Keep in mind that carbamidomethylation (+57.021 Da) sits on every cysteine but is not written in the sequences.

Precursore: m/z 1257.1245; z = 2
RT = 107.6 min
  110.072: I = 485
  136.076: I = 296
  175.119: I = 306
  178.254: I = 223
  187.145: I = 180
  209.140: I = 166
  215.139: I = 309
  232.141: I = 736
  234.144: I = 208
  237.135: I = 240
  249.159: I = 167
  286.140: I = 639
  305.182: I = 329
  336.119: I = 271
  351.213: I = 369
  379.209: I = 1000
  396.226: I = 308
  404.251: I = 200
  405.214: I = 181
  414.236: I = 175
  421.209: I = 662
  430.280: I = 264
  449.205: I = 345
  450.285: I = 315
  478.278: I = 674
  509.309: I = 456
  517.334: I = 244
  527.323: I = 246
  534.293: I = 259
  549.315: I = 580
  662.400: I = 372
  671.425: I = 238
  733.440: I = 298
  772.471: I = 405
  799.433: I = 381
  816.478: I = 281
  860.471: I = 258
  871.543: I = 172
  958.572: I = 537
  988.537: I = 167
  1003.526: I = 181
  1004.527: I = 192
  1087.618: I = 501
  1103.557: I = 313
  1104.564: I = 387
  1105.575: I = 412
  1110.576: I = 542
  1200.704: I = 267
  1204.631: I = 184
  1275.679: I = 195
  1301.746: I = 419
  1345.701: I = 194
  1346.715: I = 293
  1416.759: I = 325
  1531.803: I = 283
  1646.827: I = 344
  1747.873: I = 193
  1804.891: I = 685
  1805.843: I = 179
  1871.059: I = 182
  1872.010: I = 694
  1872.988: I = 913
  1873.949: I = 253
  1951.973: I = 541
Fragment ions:
- 175.119: y1 +R
- 430.280: y4 +LAA
- 671.425: y7 +GAI
- 772.471: y8 +T
- 871.543: y9 +V
- 958.572: y10 +S
- 1087.618: y11 +E
- 1200.704: y12 +L
- 1301.746: y13 +T
- 1416.759: y14 +D
- 1531.803: y15 +D
- 1646.827: y16 +D
- 1747.873: y17 +T
- 1804.891: y18 +G
- 1951.973: y19 +F
- 286.140: b3 +LGD
- 449.205: b4 +Y
- 421.209: a4
- 336.119: int(GDY)
- 136.076: Imm-Y
Interpretation: LGDYIFGTDDDTLESVTGAILAAR
Reliability: near certain
Chemical formula: C110H173N27O40
Precursor error: +0.5 ppm
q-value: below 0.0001
Neutral mass: 2512.234 Da
Residues the ladder does not order: L1-D3, G18-I20, L21-A23

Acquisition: Sample origin: Moorella thermoacetica ATCC 39073. Recorded for this sample: strain: ATCC 39073. Proteins were digested with trypsin. Spectra were acquired by HCD fragmentation; the instrument was Orbitrap Fusion Lumos.